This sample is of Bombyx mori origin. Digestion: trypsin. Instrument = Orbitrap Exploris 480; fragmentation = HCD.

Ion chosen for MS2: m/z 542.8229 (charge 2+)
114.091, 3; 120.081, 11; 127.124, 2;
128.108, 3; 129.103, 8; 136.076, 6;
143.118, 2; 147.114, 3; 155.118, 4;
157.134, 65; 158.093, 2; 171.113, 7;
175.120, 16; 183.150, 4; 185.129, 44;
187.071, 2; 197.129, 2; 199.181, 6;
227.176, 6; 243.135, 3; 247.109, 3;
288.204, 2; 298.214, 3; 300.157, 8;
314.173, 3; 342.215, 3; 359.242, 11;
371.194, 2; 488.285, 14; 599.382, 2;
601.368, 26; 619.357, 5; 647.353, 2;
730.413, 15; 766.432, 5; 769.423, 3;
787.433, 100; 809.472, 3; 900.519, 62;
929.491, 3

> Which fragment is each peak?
[(175.120, "y1"), (288.204, "y2"), (359.242, "y3"), (488.285, "y4"), (601.368, "y5"), (730.413, "y6"), (787.433, "y7"), (900.519, "y8"), (185.129, "b2"), (298.214, "b3"), (158.093, "y1-NH3"), (342.215, "y3-NH3"), (769.423, "y7-H2O"), (157.134, "a2"), (143.118, "int(LG-CO)"), (171.113, "int(LG)"), (187.071, "int(GE)"), (199.181, "int(LL-CO)"), (227.176, "int(LL)"), (243.135, "int(EL)"), (300.157, "int(LGE)"), (314.173, "int(LEA)")]

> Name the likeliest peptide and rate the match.
ALLGELEALR, almost certain, 99%

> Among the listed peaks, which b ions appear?
b2 and b3.

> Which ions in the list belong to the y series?
y1, y2, y3, y4, y5, y6, y7 and y8.